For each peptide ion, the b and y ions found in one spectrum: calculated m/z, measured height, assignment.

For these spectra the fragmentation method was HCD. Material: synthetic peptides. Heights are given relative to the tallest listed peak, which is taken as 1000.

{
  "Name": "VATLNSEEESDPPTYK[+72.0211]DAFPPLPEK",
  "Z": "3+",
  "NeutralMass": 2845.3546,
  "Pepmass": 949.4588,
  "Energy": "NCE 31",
  "peaks": [[147.113, 444, "y1+"], [171.113, 139, "b2+"], [187.108, 29, "y3++"], [272.160, 229, "b3+"], [276.155, 130, "y2+"], [340.703, 10, "y6++"], [373.208, 1000, "y3+"], [486.292, 49, "y4+"], [583.345, 220, "y5+"], [586.320, 108, "b6+"], [680.398, 669, "y6+"], [715.362, 87, "b7+"], [787.909, 7, "y13++"], [827.466, 177, "y7+"], [836.435, 281, "y14++"], [844.405, 63, "b8+"], [898.503, 30, "y8+"], [917.423, 16, "b16++"], [973.447, 26, "b9+"], [1013.530, 287, "y9+"], [1060.479, 59, "b10+"], [1131.028, 17, "y19++"], [1175.506, 207, "b11+"], [1213.646, 82, "y10+"], [1237.584, 48, "b22++"], [1376.710, 44, "y11+"], [1470.659, 6, "b14+"], [1477.757, 4, "y12+"], [1633.723, 19, "b15+"]]
}

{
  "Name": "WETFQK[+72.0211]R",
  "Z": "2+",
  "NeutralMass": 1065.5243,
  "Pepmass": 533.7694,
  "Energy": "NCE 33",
  "peaks": [[175.119, 312, "y1+"], [316.129, 131, "b2+"], [375.235, 96, "y2+"], [417.177, 28, "b3+"], [503.294, 177, "y3+"], [650.362, 305, "y4+"], [751.410, 1000, "y5+"], [880.452, 527, "y6+"]]
}

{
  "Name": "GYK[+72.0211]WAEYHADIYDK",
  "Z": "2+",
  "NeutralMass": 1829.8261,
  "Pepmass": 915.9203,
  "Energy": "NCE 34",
  "peaks": [[147.113, 213, "y1+"], [221.092, 160, "b2+"], [262.140, 361, "y2+"], [421.208, 1000, "b3+"], [425.203, 273, "y3+"], [538.287, 183, "y4+"], [607.287, 141, "b4+"], [612.780, 23, "y10++"], [653.314, 184, "y5+"], [678.325, 77, "b5+"], [705.820, 26, "y11++"], [724.351, 306, "y6+"], [805.878, 54, "y12++"], [807.367, 60, "b6+"], [861.410, 314, "y7+"], [887.410, 32, "y13++"], [970.430, 35, "b7+"], [1024.473, 283, "y8+"], [1107.489, 54, "b8+"], [1153.516, 231, "y9+"], [1178.526, 37, "b9+"], [1224.553, 445, "y10+"], [1293.553, 118, "b10+"], [1406.638, 51, "b11+"], [1410.632, 343, "y11+"], [1610.749, 34, "y12+"]]
}

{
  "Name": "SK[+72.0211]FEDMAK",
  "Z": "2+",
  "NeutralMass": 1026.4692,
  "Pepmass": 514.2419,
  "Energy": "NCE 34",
  "peaks": [[147.113, 150, "y1+"], [218.150, 222, "y2+"], [288.155, 314, "b2+"], [349.190, 217, "y3+"], [370.668, 5, "y6++"], [435.224, 53, "b3+"], [464.217, 224, "y4+"], [470.726, 67, "y7++"], [564.266, 8, "b4+"], [593.260, 235, "y5+"], [679.293, 20, "b5+"], [740.328, 1000, "y6+"], [940.444, 36, "y7+"]]
}